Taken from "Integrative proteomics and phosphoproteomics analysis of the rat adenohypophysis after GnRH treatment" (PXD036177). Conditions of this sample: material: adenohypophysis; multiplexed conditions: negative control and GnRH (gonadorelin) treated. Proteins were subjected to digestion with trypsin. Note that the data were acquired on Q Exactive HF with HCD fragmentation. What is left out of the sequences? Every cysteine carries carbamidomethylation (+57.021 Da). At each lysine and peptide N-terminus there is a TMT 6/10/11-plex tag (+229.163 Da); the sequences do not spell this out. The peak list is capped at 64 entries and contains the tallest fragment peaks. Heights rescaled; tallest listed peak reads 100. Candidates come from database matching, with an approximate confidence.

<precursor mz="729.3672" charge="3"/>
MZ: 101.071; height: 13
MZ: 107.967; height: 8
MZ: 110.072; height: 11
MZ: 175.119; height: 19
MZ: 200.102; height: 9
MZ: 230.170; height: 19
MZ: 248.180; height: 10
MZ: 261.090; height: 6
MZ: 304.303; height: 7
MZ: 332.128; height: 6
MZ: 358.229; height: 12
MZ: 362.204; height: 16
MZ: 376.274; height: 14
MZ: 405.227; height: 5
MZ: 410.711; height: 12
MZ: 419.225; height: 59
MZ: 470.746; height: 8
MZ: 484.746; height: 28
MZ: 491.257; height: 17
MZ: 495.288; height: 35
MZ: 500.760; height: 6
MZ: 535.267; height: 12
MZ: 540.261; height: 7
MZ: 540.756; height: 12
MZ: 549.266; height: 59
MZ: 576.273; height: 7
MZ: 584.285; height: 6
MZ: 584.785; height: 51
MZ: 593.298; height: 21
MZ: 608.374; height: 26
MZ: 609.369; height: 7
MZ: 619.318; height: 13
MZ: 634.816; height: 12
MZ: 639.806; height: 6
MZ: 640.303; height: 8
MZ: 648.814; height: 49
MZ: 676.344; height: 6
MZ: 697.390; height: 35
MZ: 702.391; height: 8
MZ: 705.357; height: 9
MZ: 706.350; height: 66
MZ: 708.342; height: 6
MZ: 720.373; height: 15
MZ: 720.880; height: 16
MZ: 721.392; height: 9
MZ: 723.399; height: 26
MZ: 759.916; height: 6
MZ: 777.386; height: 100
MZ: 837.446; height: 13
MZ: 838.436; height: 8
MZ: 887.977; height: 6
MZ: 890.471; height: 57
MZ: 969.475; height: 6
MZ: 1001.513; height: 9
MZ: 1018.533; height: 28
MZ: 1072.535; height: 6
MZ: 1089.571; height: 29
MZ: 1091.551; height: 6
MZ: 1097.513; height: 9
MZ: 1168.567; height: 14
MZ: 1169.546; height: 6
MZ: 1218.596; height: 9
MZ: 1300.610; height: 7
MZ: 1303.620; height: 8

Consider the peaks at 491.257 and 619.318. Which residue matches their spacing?
The observed gap, 128.061, agrees with the residue mass of glutamine (Q), 128.059.

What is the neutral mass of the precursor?
Take the m/z, subtract 1.00728, multiply what remains by 3, and you get 2185.080 Da.

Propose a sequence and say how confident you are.
QHLN[Deamidated]NMEAQLASQSTQR (high)

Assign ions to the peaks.
y7 777.386 | y6 706.350 | b5^2 419.225 | b7^2 549.266 | y8 890.471 | b8^2 584.785 | b9^2 648.814 | b2 495.288 | y10 1089.571 | b6^2 484.746 | y9 1018.533 | b3 608.374 | b4 723.399 | y1 175.119 | tag ion 230.170 | y4 491.257 | b4^2 362.204 | b8 1168.567 | imm Q 101.071 | b5 837.446 | y5 619.318 | b7-NH3^2 540.756 | b1 358.229 | b5-NH3^2 410.711 | imm H 110.072 | b10^2 705.357 | AQ internal 200.102 | b9-NH3^2 640.303 | b8-NH3^2 576.273 | b7-H2O^2 540.261 | ME internal 261.090 | b9-H2O^2 639.806 | y9-H2O^2 500.760 | y10-NH3 1072.535 | MEA internal 332.128

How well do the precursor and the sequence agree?
Theoretical m/z = 729.3656, thus error = +2.2 ppm.

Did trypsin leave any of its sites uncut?
The peptide contains none.

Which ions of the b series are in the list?
b1, b2, b3, b4, b5, b6, b7, b8, b9 and b10.

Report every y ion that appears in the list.
y1, y4, y5, y6, y7, y8, y9 and y10.